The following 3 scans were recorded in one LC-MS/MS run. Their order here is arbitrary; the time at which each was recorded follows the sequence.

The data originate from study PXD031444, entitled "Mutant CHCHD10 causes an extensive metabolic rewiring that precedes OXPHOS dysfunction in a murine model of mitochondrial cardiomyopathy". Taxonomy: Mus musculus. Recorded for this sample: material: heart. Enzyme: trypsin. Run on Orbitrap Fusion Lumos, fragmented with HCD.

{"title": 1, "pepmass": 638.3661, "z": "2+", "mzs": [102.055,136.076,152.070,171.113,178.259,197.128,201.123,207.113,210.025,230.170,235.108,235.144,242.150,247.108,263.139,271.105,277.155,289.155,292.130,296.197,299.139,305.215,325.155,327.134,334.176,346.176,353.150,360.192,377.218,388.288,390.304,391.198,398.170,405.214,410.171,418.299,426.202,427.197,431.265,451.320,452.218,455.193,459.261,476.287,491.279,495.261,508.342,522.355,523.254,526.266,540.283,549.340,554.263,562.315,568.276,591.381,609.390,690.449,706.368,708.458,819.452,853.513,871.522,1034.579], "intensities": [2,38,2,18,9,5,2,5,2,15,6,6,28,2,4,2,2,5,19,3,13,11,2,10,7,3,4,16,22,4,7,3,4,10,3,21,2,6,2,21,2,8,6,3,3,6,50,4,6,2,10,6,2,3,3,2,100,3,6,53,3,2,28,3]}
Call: LGAYYVTGK(tmtpro)
Certainty: confident, 99%
Peak annotations: 609.390 is y3, 708.458 is y4, 508.342 is y2, 136.076 is Y immonium, 242.150 is b3, 871.522 is y5, 377.218 is a4, 451.320 is y1, 292.130 is int(GAY), 171.113 is b2, 299.139 is int(YY-CO), 305.215 is tag ion, 405.214 is b4, 327.134 is int(YY), 540.283 is a5, 455.193 is int(GAYY), 235.144 is int(YV-CO), 235.108 is int(AY), 207.113 is int(AY-CO), 398.170 is int(AYY), 263.139 is int(YV), 1034.579 is y6, 568.276 is b5, 690.449 is y4-H2O, 591.381 is y3-H2O, 426.202 is int(YYV), 853.513 is y5-H2O, 201.123 is int(VT)
Eluted at 38.6 min

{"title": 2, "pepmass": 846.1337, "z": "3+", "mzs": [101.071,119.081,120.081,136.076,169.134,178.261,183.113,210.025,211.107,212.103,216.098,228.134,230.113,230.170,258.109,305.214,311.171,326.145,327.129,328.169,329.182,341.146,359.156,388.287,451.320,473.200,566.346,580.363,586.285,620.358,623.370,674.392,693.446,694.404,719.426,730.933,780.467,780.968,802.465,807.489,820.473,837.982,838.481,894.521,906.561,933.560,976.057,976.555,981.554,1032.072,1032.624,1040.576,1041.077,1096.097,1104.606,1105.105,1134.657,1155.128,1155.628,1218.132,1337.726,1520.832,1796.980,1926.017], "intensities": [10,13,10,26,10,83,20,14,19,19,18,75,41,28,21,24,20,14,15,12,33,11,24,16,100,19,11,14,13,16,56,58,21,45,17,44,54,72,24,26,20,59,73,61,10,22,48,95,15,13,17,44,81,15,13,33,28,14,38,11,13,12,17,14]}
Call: INTQEYLDVLGRPMVLAGDK(tmtpro)
Certainty: confident, 99%
Peak annotations: 451.320 is y1, 976.555 is y15 2+ 13C, 1041.077 is y16 2+ 13C, 228.134 is b2, 838.481 is y13 2+ 13C, 780.968 is y12 2+ 13C, 894.521 is y14 2+, 837.982 is y13 2+, 674.392 is y10 2+, 623.370 is y3, 780.467 is y12 2+, 976.057 is y15 2+, 694.404 is y4, 1040.576 is y16 2+, 730.933 is y11 2+, 230.113 is int(TQ), 1155.628 is y18 2+ 13C, 1105.105 is y17 2+ 13C, 329.182 is b3, 1134.657 is y8, 807.489 is y5, 136.076 is Y immonium, 305.214 is tag ion, 359.156 is int(TQE), 258.109 is int(QE), 311.171 is b3-H2O, 212.103 is int(TQ-H2O), 211.107 is b2-NH3, 473.200 is int(NTQE), 216.098 is int(NT), 1096.097 is y17-NH3 2+, 1155.128 is y18 2+, 586.285 is b5, 1104.606 is y17 2+, 1032.072 is y16-NH3 2+, 328.169 is int(PMV), 566.346 is y2, 341.146 is int(TQE-H2O), 101.071 is Q immonium, 906.561 is y6
Eluted at 86.0 min

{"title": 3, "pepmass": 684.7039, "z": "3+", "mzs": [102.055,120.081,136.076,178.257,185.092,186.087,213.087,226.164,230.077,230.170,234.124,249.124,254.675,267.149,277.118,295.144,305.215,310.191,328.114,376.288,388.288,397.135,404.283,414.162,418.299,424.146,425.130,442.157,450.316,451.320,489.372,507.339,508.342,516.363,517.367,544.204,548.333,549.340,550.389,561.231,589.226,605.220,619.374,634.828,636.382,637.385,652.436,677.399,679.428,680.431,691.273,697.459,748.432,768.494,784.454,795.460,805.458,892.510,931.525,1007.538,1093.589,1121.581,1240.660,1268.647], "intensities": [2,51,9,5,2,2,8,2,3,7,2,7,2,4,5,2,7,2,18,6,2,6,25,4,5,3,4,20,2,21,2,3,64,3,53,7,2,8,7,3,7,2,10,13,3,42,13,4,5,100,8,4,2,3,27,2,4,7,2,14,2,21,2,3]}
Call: (tmtpro)-VLYPN(deam)DNFFEGK(tmtpro)
Certainty: confident, 98%
Peak annotations: 680.431 is b3, 508.342 is y2, 517.367 is b2, 120.081 is F immonium, 637.385 is y3, 784.454 is y4, 404.283 is b1, 451.320 is y1, 1121.581 is b7, 442.157 is int(PN(deam)DN), 328.114 is int(PN(deam)D), 1007.538 is b6, 652.436 is a3, 619.374 is y3-H2O, 136.076 is Y immonium, 213.087 is int(PN(deam)), 249.124 is int(FE-CO), 589.226 is int(PN(deam)DNF), 892.510 is b5, 305.215 is tag ion, 376.288 is a1, 277.118 is int(FE), 267.149 is int(FF-CO), 1268.647 is b8, 230.077 is int(DN), 931.525 is y5, 1093.589 is a7, 1240.660 is a8, 310.191 is y3-H2O 2+, 489.372 is a2, 295.144 is int(FF), 226.164 is y1 2+, 254.675 is y2 2+, 185.092 is int(PN(deam)-CO), 102.055 is E immonium
Eluted at 82.4 min